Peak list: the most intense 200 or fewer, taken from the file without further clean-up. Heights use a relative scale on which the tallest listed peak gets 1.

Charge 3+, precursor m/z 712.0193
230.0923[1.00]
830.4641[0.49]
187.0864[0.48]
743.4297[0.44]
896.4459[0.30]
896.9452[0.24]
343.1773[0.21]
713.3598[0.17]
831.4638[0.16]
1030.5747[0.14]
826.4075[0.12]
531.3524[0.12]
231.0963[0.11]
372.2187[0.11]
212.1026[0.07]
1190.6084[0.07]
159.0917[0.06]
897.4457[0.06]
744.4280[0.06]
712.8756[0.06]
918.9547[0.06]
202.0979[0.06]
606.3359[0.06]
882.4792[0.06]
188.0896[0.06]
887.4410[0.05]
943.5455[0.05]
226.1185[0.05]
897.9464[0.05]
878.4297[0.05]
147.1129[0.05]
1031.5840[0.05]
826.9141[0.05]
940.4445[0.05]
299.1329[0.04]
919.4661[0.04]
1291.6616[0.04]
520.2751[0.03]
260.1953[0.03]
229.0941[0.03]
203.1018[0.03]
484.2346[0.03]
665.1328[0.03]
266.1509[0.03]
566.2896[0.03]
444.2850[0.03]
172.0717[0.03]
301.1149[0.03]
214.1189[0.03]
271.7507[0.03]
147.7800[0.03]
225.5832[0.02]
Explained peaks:
mz,ion
147.1129,y1
159.0917,imm. W
202.0979,a1
203.1018,int. TT
212.1026,int. PN
230.0923,b1
231.0963,b1 iso1
260.1953,y2
299.1329,int. PNS
343.1773,b2
372.2187,y7++
531.3524,y5
743.4297,y7
744.4280,y7 iso1
830.4641,y8
831.4638,y8 iso1
887.4410,y17-H2O++
896.4459,y17++
896.9452,y17++ iso1
897.4457,y17++ iso2
897.9464,y17++ iso3
943.5455,y9
1030.5747,y10
1031.5840,y10 iso1
1190.6084,y11
1291.6616,y12
Match: (+43.01)-WLPNSTTTC(+57.02)SLSPDSAILK 0.99
Molecular formula: C92H148N24O32S
Monoisotopic mass: 2133.0412 Da
Error: -2.4 ppm
Intensity explained: 71%
Cleavages seen: 11 of 18
From protein: Zinc finger protein 827 (ZNF827, Q17R98)
Protein positions: 196-214
Taxon: Homo sapiens
Residues the ladder does not order: P3-T7, P13-D14, S15-I17

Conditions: Material from Homo sapiens was analysed. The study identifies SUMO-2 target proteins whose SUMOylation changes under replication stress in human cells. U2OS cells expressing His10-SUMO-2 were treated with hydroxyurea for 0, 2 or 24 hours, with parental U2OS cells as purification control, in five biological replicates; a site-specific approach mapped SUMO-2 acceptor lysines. Cleaved with trypsin. The technique used to fragment the peptides was HCD.